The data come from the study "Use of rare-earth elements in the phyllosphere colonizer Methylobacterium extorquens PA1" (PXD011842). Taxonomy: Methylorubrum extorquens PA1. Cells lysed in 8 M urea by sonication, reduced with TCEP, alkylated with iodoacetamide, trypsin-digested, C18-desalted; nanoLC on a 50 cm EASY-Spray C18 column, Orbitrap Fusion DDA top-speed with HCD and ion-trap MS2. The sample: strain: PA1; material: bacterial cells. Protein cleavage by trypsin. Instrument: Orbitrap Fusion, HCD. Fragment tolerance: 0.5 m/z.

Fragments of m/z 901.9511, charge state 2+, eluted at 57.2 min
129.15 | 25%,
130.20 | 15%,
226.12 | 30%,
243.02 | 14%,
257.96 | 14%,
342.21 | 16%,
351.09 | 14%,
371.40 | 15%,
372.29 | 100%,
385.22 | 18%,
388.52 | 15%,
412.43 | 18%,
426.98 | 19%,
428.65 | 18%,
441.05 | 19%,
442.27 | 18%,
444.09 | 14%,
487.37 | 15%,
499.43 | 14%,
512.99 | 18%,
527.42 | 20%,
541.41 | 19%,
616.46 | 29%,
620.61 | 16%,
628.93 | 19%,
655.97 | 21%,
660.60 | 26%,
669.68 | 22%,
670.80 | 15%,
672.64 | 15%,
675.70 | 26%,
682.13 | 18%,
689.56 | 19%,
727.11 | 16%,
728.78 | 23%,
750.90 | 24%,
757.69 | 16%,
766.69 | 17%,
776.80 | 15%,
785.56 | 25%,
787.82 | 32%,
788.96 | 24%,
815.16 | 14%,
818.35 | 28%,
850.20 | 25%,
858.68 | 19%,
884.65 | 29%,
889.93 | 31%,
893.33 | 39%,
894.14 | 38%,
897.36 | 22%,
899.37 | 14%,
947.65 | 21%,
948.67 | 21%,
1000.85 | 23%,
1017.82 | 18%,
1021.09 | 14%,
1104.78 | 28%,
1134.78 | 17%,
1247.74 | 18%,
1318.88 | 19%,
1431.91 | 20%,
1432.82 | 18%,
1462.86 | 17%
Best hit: APMAGVMQQMGLTDPKK
Confidence: 0.98
PTMs: none
Elemental formula: C76H131N21O23S3
Precursor mass error: -0.7 ppm
Bond coverage: 7 of 16
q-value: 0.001
Precursor neutral mass: 1801.888 Da
Stretches of unproven order: A1-P2, M3-A4, G5-V6, M7-Q8, M10-T13, P15-K17
What each peak is:
* 372.29 = y3
* 893.33 = parent-H2O++
* 889.93 = y8
* 818.35 = y15++
* 129.15 = y1-H2O
* 527.42 = b6
* 1431.91 = b14
* 1017.82 = y9
* 371.40 = b4
* 487.37 = y4
* 499.43 = a6